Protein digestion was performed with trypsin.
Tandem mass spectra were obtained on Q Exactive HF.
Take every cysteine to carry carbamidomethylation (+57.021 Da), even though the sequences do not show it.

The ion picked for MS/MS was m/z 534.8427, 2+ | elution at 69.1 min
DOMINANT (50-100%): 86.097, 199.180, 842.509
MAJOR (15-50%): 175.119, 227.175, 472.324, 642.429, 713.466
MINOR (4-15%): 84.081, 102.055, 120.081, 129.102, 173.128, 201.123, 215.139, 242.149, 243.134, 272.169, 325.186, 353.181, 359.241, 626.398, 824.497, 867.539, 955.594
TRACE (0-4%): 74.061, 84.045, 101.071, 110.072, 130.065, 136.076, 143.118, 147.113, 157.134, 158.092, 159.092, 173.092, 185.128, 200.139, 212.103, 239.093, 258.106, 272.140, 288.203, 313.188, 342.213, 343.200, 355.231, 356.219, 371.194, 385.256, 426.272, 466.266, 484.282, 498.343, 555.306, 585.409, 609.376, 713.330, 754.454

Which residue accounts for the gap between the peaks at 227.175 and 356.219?
The two peaks differ by 129.044; this matches glutamate (E), residue mass 129.043.

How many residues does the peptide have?
Residues: 10.

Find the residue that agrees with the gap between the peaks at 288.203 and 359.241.
The interval measures 71.038 and matches alanine (A), residue mass 71.037.

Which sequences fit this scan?
LLEAGIIAIR
Posterior probability: 99%

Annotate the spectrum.
| m/z | ion |
|---|---|
| 175.119 | y1 |
| 288.203 | y2 |
| 359.241 | y3 |
| 472.324 | y4 |
| 585.409 | y5 |
| 642.429 | y6 |
| 713.466 | y7 |
| 842.509 | y8 |
| 955.594 | y9 |
| 227.175 | b2 |
| 356.219 | b3 |
| 484.282 | b5 |
| 158.092 | y1-NH3 |
| 342.213 | y3-NH3 |
| 824.497 | y8-H2O |
| 466.266 | b5-H2O |
| 199.180 | a2 |
| 157.134 | internal-IA-CO |
| 185.128 | internal-IA |
| 215.139 | internal-LE-CO |
| 242.149 | internal-AGI |
| 243.134 | internal-LE |
| 258.106 | internal-EAG |
| 355.231 | internal-AGII |
| 371.194 | internal-LEAG |
| 84.045 | immonium E-H2O |
| 86.097 | immonium L/I |
| 102.055 | immonium E |